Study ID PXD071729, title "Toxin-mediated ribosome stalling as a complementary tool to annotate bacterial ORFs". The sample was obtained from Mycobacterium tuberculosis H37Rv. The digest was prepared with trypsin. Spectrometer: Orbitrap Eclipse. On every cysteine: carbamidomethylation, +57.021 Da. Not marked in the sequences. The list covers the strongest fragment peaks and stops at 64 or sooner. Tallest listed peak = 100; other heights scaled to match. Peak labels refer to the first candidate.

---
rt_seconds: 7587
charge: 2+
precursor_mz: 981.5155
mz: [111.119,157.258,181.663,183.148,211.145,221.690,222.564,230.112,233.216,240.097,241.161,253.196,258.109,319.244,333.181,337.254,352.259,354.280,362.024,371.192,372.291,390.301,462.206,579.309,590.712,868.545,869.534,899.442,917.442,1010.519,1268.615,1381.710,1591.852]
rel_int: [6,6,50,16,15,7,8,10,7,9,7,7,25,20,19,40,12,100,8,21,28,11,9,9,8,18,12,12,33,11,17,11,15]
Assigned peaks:
258.109 b(2)
371.192 b(3)
333.181 y(3)
1268.615 y(10)
1591.852 y(13)
1010.519 y(8)
1381.710 y(11)
230.112 a(2)
240.097 b(2)-H2O
579.309 y(5)
Peptide: QELPLIEEW(kyn)LQFVGEK - 40%